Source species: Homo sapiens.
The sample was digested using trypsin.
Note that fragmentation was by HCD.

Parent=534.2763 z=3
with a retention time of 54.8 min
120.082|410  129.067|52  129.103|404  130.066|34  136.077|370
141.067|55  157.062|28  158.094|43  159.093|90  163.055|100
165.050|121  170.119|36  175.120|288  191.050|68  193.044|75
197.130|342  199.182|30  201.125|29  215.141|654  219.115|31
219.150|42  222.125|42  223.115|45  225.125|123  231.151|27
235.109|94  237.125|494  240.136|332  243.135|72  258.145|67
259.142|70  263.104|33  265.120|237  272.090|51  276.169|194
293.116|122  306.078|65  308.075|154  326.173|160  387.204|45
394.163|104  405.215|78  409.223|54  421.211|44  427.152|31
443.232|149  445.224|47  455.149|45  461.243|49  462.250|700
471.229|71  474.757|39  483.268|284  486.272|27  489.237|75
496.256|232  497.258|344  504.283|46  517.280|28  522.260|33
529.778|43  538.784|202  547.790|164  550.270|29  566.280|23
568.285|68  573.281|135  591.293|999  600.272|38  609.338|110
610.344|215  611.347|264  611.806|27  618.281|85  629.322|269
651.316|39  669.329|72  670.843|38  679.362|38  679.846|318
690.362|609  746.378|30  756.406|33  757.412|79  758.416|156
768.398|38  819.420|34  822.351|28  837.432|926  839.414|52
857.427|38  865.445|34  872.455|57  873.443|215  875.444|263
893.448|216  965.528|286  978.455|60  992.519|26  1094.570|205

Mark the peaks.
y1 at 175.120, y2 at 276.169, y3 at 462.250, y4 at 591.293, y5 at 690.362, y6 at 837.432, y7 at 965.528, y7^2 at 483.268, y8 at 1094.570, y8^2 at 547.790, y9^2 at 629.322, y10^2 at 679.846, b2 at 243.135, y1-NH3 at 158.094, y2-NH3 at 259.142, y3-NH3 at 445.224, y3-NH3^2 at 223.115, y4-H2O at 573.281, y6-H2O at 819.420, y7-NH3^2 at 474.757, y8-H2O^2 at 538.784, y10-H2O^2 at 670.843, b2-H2O at 225.125, b3-H2O at 326.173, b4-H2O at 489.237, b5-H2O at 618.281, b6-H2O at 746.378, b7-H2O at 893.448, b8-H2O at 992.519, b8-NH3^2 at 497.258, a2 at 215.141, TY-CO internal at 237.125, EK-H2O internal at 240.136, EK internal at 258.145, TY internal at 265.120, YE internal at 293.116, EKF-H2O internal at 387.204, TYE internal at 394.163, EKF internal at 405.215, YEK internal at 421.211, EKFV internal at 504.283, TYEK internal at 522.260, YEKF internal at 568.285, imm. F at 120.082, imm. Y at 136.077, imm. W at 159.093

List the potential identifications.
ELTYEKFVEWTR
Reliability: confident
Other possibilities: none